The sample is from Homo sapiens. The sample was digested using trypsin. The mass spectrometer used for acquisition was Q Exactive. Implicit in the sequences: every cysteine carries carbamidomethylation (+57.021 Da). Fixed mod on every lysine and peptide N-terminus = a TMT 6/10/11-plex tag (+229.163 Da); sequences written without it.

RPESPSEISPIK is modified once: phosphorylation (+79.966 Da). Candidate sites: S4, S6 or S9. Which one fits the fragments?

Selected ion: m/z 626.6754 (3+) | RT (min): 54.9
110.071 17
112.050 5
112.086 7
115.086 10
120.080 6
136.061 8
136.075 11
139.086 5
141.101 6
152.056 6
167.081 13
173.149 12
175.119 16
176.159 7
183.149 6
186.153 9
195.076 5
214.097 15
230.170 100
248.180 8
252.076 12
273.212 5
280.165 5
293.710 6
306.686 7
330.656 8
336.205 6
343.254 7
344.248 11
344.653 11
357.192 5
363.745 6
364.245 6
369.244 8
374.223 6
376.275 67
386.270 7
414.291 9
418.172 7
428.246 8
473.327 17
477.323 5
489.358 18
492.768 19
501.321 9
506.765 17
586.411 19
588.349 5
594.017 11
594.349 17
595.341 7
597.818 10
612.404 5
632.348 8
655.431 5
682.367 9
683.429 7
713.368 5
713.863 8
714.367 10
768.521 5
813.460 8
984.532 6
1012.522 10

Modified at S9: RPESPSEIS(ph)PIK. Judged by b7++ at 506.765 and b7 at 1012.522, the fit is to S9 and not to S6. With the modification on S9 there is a fit to b7++ at 506.765 and b7 at 1012.522; with it on S4 there is not.

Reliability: very strong, 99%
Annotated peaks:
imm. R-NH3 112.086
tag ion 230.170
y3++ 293.710
b3++ 306.686
y1 376.275
b1 386.270
y2 489.358
b7++ 506.765
y3 586.411
parent-H3PO4+++ 594.017
b3-H2O 594.349
b3-NH3 595.341
b9-H3PO4++ 597.818
y4-H3PO4 655.431
b4-NH3 682.367
y5-H3PO4 768.521
a7 984.532
b7 1012.522